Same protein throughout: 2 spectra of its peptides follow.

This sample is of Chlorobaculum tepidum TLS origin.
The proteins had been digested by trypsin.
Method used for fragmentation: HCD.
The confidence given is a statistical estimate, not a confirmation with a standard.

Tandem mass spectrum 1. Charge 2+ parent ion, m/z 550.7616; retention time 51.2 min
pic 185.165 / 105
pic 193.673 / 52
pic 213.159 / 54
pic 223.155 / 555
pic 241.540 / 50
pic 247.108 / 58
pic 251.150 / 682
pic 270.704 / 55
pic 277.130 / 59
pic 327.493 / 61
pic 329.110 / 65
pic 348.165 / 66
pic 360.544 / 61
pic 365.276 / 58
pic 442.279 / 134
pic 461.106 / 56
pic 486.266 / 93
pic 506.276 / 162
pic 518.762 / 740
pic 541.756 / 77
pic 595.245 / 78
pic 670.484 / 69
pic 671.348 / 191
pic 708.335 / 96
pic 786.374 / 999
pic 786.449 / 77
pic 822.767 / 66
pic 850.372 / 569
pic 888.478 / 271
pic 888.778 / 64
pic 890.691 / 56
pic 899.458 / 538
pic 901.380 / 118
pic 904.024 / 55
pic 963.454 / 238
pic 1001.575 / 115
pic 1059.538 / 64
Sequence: HLDNDLM[+15.9949]AR
ID confidence: high
Next best: nothing close
Ions assigned: a2 = 223.155; b2 = 251.150; b3-H2O = 348.165; y4-CH4SO = 442.279; y4 = 506.276; p-CH4SO^2+ = 518.762; p-H2O^2+ = 541.756; b5 = 595.245; y6-CH4SO = 671.348; b6 = 708.335; y7-CH4SO = 786.374; y7 = 850.372; y8-CH4SO = 899.458; y8 = 963.454

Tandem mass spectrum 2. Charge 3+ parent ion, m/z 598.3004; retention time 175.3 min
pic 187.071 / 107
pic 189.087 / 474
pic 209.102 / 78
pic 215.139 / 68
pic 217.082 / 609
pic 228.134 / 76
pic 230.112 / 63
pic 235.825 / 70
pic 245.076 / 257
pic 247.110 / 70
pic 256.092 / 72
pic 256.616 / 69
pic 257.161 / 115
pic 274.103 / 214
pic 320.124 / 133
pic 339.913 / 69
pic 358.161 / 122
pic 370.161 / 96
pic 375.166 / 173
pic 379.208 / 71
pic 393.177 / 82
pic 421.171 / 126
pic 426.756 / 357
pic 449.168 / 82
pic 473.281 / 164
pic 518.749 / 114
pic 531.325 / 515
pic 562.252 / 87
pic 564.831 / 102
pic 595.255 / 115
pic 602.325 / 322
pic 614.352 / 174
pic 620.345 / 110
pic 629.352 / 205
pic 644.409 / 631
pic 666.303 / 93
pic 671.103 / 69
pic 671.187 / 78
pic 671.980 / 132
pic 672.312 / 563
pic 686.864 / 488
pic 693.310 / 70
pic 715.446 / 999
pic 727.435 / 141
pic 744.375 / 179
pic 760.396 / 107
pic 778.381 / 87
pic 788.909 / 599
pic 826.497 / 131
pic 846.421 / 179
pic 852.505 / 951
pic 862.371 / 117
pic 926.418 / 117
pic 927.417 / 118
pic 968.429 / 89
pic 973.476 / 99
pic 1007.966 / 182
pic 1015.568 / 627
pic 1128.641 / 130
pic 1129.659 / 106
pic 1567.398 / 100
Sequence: TDGFDELYHAIGSIVR
ID confidence: high
Next best: nothing close
Ions assigned: a2 = 189.087; int(HA) = 209.102; b2 = 217.082; int(DE) = 245.076; b3-H2O = 256.092; y2-NH3 = 257.161; b3 = 274.103; int(DGF) = 320.124; int(DEL) = 358.161; int(HAIG) = 379.208; a4 = 393.177; b4 = 421.171; y8^2+ = 426.756; int(GFDE) = 449.168; y5 = 531.325; y10^2+ = 564.831; y11-H2O^2+ = 620.345; y11^2+ = 629.352; y6 = 644.409; y12^2+ = 686.864; y7 = 715.446; y13^2+ = 760.396; y14^2+ = 788.909; y15^2+ = 846.421; y8 = 852.505; y9 = 1015.568

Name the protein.
Uncharacterized protein (CT1304, Q8KCV6).

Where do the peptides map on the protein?
TDGFDELYHAIGSIVR (42-57), HLDNDLMAR (107-115).

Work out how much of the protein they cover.
Residue count: 25 covered of 185 total (14%).